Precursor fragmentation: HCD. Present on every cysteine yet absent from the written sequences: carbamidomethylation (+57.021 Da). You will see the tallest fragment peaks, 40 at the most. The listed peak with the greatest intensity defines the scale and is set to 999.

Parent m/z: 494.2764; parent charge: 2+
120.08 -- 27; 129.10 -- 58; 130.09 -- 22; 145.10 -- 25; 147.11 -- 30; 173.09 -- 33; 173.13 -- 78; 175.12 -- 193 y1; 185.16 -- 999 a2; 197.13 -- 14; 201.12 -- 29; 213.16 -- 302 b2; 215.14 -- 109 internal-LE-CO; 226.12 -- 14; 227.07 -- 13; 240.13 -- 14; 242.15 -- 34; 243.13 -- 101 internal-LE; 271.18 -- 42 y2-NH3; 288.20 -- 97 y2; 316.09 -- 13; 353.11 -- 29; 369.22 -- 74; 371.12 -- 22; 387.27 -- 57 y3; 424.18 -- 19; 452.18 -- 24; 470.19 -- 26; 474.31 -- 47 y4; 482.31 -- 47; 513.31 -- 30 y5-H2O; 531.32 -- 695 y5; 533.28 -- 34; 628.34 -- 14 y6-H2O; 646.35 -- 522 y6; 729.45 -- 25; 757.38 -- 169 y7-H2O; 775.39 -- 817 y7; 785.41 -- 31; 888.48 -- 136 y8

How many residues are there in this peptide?
Residues: 9.

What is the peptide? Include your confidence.
VLEDGSVLR
Conf.: 0.99
Runners-up: none in contention